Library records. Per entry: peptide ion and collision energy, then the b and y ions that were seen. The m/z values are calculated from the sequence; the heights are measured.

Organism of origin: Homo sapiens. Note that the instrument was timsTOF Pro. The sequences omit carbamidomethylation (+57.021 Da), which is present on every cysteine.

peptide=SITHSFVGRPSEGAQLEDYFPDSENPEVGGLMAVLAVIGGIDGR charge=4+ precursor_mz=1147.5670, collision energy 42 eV
mz 1037.995 intens 100 (b19 2+)
mz 517.273 intens 74 (y5)
mz 687.378 intens 71 (y7)
mz 1140.674 intens 58 (y12)
mz 574.294 intens 54 (y6)
mz 857.484 intens 53 (y9)
mz 970.568 intens 51 (y10)
mz 1271.714 intens 47 (y13)
mz 1069.636 intens 41 (y11)
mz 786.447 intens 17 (y8)
mz 439.230 intens 7 (b4)
mz 956.463 intens 7 (b18 2+)
mz 1382.628 intens 7 (b25 2+)

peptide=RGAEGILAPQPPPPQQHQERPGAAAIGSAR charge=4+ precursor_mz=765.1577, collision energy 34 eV
mz 1026.580 intens 100 (y11)
mz 768.436 intens 97 (b8)
mz 993.548 intens 84 (b10)
mz 1033.038 intens 69 (y20 2+)
mz 984.512 intens 60 (y19 2+)
mz 697.399 intens 55 (b7)
mz 935.985 intens 32 (y18 2+)

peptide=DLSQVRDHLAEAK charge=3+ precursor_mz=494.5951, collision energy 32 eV
mz 627.333 intens 100 (y11 2+)
mz 632.818 intens 68 (b11 2+)
mz 668.373 intens 66 (y6)
mz 519.788 intens 65 (y9 2+)
mz 418.230 intens 59 (y4)
mz 531.314 intens 58 (y5)
mz 699.378 intens 45 (b6)
mz 814.405 intens 44 (b7)
mz 1038.569 intens 40 (y9)

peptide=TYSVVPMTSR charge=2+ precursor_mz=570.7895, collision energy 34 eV
mz 591.292 intens 100 (y5)
mz 876.461 intens 79 (y8)
mz 789.429 intens 61 (y7)
mz 352.150 intens 47 (b3)
mz 690.360 intens 42 (y6)
mz 363.199 intens 38 (y3)
mz 265.118 intens 36 (b2)
mz 1039.524 intens 36 (y9)

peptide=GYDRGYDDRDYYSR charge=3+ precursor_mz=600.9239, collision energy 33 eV
mz 487.720 intens 100 (y7 2+)
mz 655.276 intens 59 (y10 2+)
mz 545.233 intens 24 (y8 2+)
mz 425.214 intens 23 (y3)
mz 430.206 intens 23 (y6 2+)
mz 549.734 intens 22 (b9 2+)
mz 588.278 intens 21 (y4)
mz 712.305 intens 21 (b6)
mz 827.332 intens 19 (b7)
mz 770.310 intens 19 (b12 2+)
mz 790.840 intens 19 (y12 2+)
mz 492.220 intens 18 (b4)
mz 607.247 intens 15 (b10 2+)
mz 703.305 intens 15 (y5)
mz 942.359 intens 15 (b8)
mz 813.826 intens 11 (b13 2+)
mz 549.242 intens 9 (b5)

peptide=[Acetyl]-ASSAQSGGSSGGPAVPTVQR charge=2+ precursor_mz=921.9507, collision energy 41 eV
mz 600.346 intens 100 (y5)
mz 699.415 intens 75 (y6)
mz 359.156 intens 72 (b4)
mz 402.246 intens 56 (y3)
mz 1068.580 intens 56 (y11)
mz 688.290 intens 47 (b8)
mz 867.505 intens 46 (y8)
mz 1243.555 intens 46 (b15)
mz 574.247 intens 44 (b6)
mz 775.322 intens 39 (b9)
mz 1144.487 intens 39 (b14)
mz 631.268 intens 38 (b7)
mz 919.375 intens 36 (b11)
mz 981.548 intens 33 (y10)
mz 924.526 intens 26 (y9)
mz 303.178 intens 19 (y2)
mz 1155.612 intens 19 (y12)
mz 976.397 intens 13 (b12)

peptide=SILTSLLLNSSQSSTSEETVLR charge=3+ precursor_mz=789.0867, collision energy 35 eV
mz 618.807 intens 100 (y11 2+)
mz 1026.526 intens 95 (y19 2+)
mz 387.271 intens 87 (y3)
mz 728.455 intens 87 (b7)
mz 615.371 intens 86 (b6)
mz 705.839 intens 74 (y13 2+)
mz 819.402 intens 73 (y15 2+)
mz 1021.516 intens 62 (y9)
mz 833.436 intens 57 (y7)
mz 1108.548 intens 48 (y10)

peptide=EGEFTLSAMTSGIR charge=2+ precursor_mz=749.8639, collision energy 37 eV
mz 822.414 intens 100 (y8)
mz 735.382 intens 60 (y7)
mz 533.304 intens 45 (y5)
mz 835.383 intens 45 (b8)
mz 316.114 intens 42 (b3)
mz 664.345 intens 40 (y6)
mz 463.182 intens 37 (b4)
mz 432.257 intens 36 (y4)
mz 935.498 intens 36 (y9)
mz 1183.614 intens 35 (y11)
mz 677.314 intens 26 (b6)
mz 764.346 intens 26 (b7)
mz 966.424 intens 26 (b9)
mz 1036.546 intens 17 (y10)
mz 564.230 intens 13 (b5)

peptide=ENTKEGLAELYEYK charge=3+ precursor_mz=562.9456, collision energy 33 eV
mz 715.366 intens 100 (y5)
mz 310.176 intens 90 (y2)
mz 602.278 intens 83 (b5)
mz 843.421 intens 79 (b8)
mz 602.282 intens 74 (y4)
mz 659.299 intens 69 (b6)
mz 1085.547 intens 65 (b10)
mz 1085.551 intens 55 (y9)
mz 439.219 intens 49 (y3)
mz 972.463 intens 37 (b9)
mz 844.409 intens 35 (y6)